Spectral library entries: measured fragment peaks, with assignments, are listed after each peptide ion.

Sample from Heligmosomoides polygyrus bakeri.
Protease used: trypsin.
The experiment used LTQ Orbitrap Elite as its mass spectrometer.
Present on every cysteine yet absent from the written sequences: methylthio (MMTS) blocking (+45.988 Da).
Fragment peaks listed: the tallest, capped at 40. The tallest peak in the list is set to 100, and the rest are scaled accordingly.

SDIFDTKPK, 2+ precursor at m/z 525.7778
120.080	6	imm F
129.101	19	y1-H2O
136.075	2	?
147.112	5	y1
157.065	11	?
175.084	19	?
185.099	2	?
201.113	12	?
203.066	31	b2
207.113	2	?
226.154	4	y2-H2O
230.150	11	int TK
233.165	9	int IF-CO
244.165	28	y2
251.068	2	?
261.160	5	int IF
263.103	3	int FD
270.143	3	?
282.131	3	?
288.156	4	a3
316.150	26	b3
345.176	4	int DTK
364.149	5	int FDT
366.176	6	?
368.206	7	y6++
372.260	5	y3
376.186	3	int DIF
424.748	23	y7++
447.229	5	?
463.207	2	?
473.305	22	y4
481.234	11	?
492.245	4	int FDTK
516.773	5	parent-H2O++
570.324	2	y5-H2O
588.336	47	y5
717.393	4	y6-H2O
735.404	100	y6
848.489	20	y7
963.515	3	y8
How sure: 0.99

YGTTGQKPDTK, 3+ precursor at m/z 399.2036
101.088	3	?
110.070	5	?
119.048	5	?
129.097	28	?
131.080	3	?
136.075	100	imm Y
147.076	21	?
159.023	9	?
164.929	4	?
175.112	6	?
193.096	5	a2
221.091	8	b2
230.147	6	y2-H2O
244.128	3	?
248.159	47	y2
251.066	3	?
262.078	46	?
264.082	10	?
287.134	4	int TGQ
341.184	3	int KPD
357.165	9	?
375.850	9	?
380.145	5	?
387.205	5	y7++
411.204	4	?
419.712	11	?
428.729	5	y8-H2O++
437.735	12	y8++
460.239	18	y4
488.261	8	y9++
498.760	7	?
507.766	11	y10-H2O++
516.770	36	y10++
588.338	7	y5
627.308	6	?
728.358	6	?
767.369	4	?
773.416	13	y7
785.378	17	?
874.463	6	y8
How sure: 0.99

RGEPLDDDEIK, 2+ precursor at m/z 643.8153
102.054	8	imm E
120.080	5	?
130.084	18	y1-NH3
136.068	2	?
147.112	58	y1
157.117	5	?
175.119	6	?
260.197	49	y2
343.172	18	b3
371.229	9	y3-H2O
389.239	10	y3
504.267	14	y4
553.311	10	b5
619.294	13	y5
626.257	5	?
635.305	29	parent-NH3++
668.337	23	b6
783.364	20	b7
898.391	38	b8
999.438	9	a9
1027.433	100	b9
1112.522	13	a10
1140.517	38	b10
How sure: 0.99

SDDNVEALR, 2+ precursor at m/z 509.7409
110.070	7	?
129.098	13	?
141.101	5	?
147.105	11	?
157.090	48	?
169.107	6	?
171.096	4	?
175.093	22	?
185.094	58	?
199.138	6	?
203.067	18	b2
228.103	4	?
230.086	7	?
256.129	15	?
263.141	6	?
284.124	19	?
288.203	4	y2
300.118	5	?
318.093	8	b3
359.236	18	?
382.177	100	?
387.115	4	?
397.140	4	?
400.251	4	?
415.111	6	b4-NH3
432.136	6	b4
461.212	5	?
474.220	26	?
488.283	47	y4
560.279	7	?
587.352	16	y5
647.351	5	?
659.352	5	?
666.295	22	?
701.395	12	y6
763.348	59	?
799.397	4	y7-NH3
816.423	19	y7
834.385	22	?
947.432	4	?
How sure: 0.90

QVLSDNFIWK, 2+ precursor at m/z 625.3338
101.072	6	a1
120.080	9	imm F
130.085	11	y1-NH3
147.112	22	y1
155.117	6	?
159.091	17	imm W
173.126	7	?
183.113	54	?
185.152	6	?
200.139	100	a2
210.122	27	b2-H2O
211.107	9	b2-NH3
228.134	37	b2
244.103	5	?
288.176	7	?
324.190	12	b3-NH3
333.192	75	y2
341.218	6	b3
377.146	5	int DNF
411.222	5	b4-NH3
436.185	5	?
446.268	18	?
464.178	14	int SDNF
511.769	5	y8++
525.267	7	b5-H2O
532.241	4	?
549.268	6	?
560.235	6	?
577.262	19	?
593.345	7	y4
616.327	98	parent-H2O++
639.308	9	b6-H2O
690.348	7	?
707.388	17	y5
786.375	24	b7-H2O
822.415	25	y6
899.461	21	b8-H2O
909.446	84	y7
1022.530	80	y8
1121.599	7	y9
How sure: 0.99